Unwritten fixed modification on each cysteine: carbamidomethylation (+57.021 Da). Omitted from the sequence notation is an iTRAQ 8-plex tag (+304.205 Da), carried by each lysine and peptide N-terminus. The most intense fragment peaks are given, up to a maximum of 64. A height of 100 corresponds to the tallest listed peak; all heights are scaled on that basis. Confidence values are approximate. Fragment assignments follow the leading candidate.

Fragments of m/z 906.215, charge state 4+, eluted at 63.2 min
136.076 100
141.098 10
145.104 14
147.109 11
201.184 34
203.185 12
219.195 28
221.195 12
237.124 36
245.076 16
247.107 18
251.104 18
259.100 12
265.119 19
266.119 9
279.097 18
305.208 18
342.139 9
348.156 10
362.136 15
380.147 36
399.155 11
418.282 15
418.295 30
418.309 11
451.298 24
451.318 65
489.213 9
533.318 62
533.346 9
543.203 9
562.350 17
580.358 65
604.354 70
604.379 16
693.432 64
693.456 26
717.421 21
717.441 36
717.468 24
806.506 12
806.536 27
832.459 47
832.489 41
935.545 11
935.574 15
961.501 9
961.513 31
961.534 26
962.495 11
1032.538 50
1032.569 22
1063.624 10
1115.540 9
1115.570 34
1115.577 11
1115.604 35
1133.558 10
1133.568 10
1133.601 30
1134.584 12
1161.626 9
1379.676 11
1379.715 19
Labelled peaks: 451.318 y(1), 580.358 y(2), 693.456 y(3), 806.536 y(4), 935.574 y(5), 1063.624 y(6), 418.295 b(1), 533.318 b(2), 604.354 b(3), 717.441 b(4), 832.459 b(5), 961.513 b(6), 1032.538 b(7), 1133.601 b(8), 562.350 y(2)-18, 1115.577 b(8)-18, 1379.715 b(10)-18, 237.124 TY-28 internal, 245.076 DE internal, 247.107 TY-18 internal, 251.104 YD-28 internal, 265.119 TY internal, 279.097 YD internal, 543.203 YTYD internal, 136.076 imm(Y)
Suggested sequence: IDAIDEATYTYDYTISGGTGFQEILEK [near certain]
Modifications: only the fixed ones
Elemental formula: C149[13C]14H249N35[15N]2O55
Explained intensity: 55%
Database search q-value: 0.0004
Precursor neutral mass: 3620.831 Da

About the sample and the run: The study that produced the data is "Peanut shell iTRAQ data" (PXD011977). Species sampled: Arachis hypogaea. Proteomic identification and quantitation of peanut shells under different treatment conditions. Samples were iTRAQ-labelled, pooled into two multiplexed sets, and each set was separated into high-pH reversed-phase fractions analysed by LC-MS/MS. Conditions of this sample: run type: fraction series; material: shell; extract: high-pH reversed-phase peptide fraction; itraq channels: mixed treatment conditions. The digesting enzyme was trypsin. Tandem mass spectra were obtained on TripleTOF 5600.